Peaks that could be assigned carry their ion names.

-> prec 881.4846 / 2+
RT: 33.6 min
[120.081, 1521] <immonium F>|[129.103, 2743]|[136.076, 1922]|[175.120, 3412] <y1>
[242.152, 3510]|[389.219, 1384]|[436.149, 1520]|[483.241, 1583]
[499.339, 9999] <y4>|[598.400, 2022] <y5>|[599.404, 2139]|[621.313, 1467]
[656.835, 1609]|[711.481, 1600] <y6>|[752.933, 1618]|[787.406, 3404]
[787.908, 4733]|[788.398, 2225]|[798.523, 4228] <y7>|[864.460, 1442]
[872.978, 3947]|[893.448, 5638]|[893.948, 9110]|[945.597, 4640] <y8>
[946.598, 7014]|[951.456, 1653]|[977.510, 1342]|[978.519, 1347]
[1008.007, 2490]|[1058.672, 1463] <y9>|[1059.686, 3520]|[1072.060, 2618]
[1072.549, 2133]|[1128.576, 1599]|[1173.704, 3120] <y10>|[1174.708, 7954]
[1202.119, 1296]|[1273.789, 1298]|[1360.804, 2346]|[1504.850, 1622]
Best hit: EEGSSVDLFSLVPVKR
Confidence in the match: fairly high, 90%
Next best: none found
Modifications: none
Elemental formula: C78H128N20O26
Calculated mass: 1760.9309 Da
Cleavages seen: 8 of 15
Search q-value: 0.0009
Species: Acididesulfobacillus acetoxydans
Precursor neutral mass: 1760.955 Da
Stretches of unproven order: E1-V6, P13-K15

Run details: The sample is from Acididesulfobacillus acetoxydans. Recorded for this sample: strain: DSM 29876; material: cells; medium: anoxic basal medium with glycerol and yeast extract; time: mid-exponential phase; treatment: nitrate as electron acceptor (20 mM nitrate). Protease: trypsin. Fragment spectra were generated by HCD and measured on Orbitrap Exploris 480.